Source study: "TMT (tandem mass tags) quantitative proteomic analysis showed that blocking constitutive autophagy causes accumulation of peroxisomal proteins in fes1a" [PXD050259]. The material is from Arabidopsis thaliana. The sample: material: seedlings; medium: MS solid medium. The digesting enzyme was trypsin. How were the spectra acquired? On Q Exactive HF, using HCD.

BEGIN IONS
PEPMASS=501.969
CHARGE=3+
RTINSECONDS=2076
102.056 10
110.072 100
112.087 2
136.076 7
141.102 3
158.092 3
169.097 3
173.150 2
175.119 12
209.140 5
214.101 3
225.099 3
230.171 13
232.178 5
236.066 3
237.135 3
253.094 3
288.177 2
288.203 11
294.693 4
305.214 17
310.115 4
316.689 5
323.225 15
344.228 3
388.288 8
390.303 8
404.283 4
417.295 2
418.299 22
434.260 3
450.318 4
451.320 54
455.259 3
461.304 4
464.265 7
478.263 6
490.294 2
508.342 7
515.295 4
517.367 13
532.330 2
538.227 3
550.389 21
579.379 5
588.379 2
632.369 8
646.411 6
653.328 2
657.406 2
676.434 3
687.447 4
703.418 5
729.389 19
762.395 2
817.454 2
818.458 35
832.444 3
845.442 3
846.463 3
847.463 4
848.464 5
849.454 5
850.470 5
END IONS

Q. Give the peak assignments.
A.
m/z 112.087: imm(R-17)
m/z 158.092: b3(2+)
m/z 305.214: intact tag
m/z 451.320: y1
m/z 508.342: y2
m/z 515.295: b5
m/z 579.379: y3
m/z 676.434: y4
m/z 729.389: b7

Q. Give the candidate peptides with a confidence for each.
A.
1) RTGSIVDVPAGK(tmtpro): secure